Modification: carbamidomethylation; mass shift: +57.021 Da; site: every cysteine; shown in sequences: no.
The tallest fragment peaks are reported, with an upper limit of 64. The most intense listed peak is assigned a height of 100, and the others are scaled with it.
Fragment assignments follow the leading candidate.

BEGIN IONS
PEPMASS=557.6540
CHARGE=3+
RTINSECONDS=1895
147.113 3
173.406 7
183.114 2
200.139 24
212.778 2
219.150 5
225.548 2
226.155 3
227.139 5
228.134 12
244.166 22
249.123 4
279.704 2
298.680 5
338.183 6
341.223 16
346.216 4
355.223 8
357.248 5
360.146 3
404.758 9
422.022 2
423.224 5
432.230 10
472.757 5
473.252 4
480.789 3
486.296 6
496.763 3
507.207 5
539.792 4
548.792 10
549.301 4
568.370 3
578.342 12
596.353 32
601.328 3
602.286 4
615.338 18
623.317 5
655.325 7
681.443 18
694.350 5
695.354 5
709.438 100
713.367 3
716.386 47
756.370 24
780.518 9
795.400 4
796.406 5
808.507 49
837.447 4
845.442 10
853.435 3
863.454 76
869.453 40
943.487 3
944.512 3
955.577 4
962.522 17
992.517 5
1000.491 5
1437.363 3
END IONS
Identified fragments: [(709.438, "b7"), (863.454, "y7"), (808.507, "b8"), (716.386, "y6"), (596.353, "b6"), (244.166, "y2"), (615.338, "y5"), (681.443, "a7"), (962.522, "y8"), (578.342, "b6-H2O"), (845.442, "y7-H2O"), (432.230, "y7²⁺"), (404.758, "b8²⁺"), (355.223, "b7²⁺"), (486.296, "y4"), (227.139, "y2-NH3"), (472.757, "y8-H2O²⁺"), (357.248, "y3"), (423.224, "y7-H2O²⁺"), (507.207, "internal FTEE"), (298.680, "b6²⁺"), (346.216, "b7-H2O²⁺"), (955.577, "b9"), (249.123, "internal FT"), (473.252, "y8-NH3²⁺"), (944.512, "y8-H2O"), (147.113, "y1"), (226.155, "y2-H2O")]
Best match: IARPASIVFTEELPK, firm
Mods: none
Formula: C77H127N19O22
Precursor mass error: -0.1 ppm
Share of listed intensity explained: 66%
Cleavages seen: 9 of 14
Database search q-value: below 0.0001
Protein match: Acetate--CoA ligase (acsA2, A0A0D8FRT3)
Protein positions: 597-611
Observed mass: 1669.940 Da

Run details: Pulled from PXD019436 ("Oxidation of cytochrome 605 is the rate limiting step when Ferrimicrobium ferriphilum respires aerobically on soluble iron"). Origin (species): Ferrimicrobium acidiphilum DSM 19497. The sample: strain: DSM 19497; material: cells. Protease used: trypsin. The fragmentation method was HCD, and the measurements were made on Orbitrap Fusion.